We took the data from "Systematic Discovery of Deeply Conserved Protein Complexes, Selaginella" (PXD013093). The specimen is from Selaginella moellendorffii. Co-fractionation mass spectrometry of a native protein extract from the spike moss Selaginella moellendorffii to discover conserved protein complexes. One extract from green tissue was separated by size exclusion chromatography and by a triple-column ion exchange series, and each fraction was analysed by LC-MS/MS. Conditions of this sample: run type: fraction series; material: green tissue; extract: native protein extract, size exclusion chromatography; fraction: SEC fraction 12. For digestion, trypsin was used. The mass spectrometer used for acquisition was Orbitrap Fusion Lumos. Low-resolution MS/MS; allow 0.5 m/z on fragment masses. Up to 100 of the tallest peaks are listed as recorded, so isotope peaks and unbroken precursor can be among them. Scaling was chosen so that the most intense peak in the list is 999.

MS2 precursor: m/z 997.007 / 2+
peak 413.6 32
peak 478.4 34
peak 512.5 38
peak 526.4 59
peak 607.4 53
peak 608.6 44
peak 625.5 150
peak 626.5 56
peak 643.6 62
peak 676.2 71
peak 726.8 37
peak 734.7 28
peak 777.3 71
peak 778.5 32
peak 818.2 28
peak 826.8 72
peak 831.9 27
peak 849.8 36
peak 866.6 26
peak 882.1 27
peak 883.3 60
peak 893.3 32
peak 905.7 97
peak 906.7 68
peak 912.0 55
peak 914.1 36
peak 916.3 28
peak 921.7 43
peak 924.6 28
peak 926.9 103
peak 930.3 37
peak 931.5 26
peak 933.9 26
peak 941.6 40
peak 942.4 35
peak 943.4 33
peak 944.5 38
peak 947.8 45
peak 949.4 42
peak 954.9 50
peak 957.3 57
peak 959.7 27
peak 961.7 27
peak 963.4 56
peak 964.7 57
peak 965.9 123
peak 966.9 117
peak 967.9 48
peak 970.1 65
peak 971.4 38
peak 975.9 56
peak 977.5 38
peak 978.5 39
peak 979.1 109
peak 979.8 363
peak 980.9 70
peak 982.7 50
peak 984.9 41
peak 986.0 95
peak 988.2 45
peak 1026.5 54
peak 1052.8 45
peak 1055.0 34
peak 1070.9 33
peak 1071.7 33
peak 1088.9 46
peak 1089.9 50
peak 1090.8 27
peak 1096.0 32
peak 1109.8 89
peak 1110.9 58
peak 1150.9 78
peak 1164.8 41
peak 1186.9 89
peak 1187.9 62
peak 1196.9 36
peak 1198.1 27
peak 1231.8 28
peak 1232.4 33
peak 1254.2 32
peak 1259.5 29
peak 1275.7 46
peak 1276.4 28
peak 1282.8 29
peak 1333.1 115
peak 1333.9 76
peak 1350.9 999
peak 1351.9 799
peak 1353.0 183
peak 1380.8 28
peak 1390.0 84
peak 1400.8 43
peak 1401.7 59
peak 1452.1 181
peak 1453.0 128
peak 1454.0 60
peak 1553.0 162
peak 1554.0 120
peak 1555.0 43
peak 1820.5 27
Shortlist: {"IDIVTTPGSGFGPTGDGFVR": "99%"}
Mods: none | Calculated mass: 1991.9953 Da | Intensity explained: 43% | Residues whose order the peaks leave open: I1-V4, P7-G8, G12-D16, G17-R20
Peak labels:
413.6  a4
478.4  y4
625.5  b6-H2O
626.5  b6-H2O M+1
643.6  b6
905.7  y9
906.7  y9 M+1
941.6  b10
1052.8  y10
1088.9  b11
1109.8  y11
1110.9  y11 M+1
1196.9  y12
1333.9  y14-NH3
1350.9  y14
1351.9  y14 M+1
1452.1  y15
1453.0  y15 M+1
1553.0  y16
1554.0  y16 M+1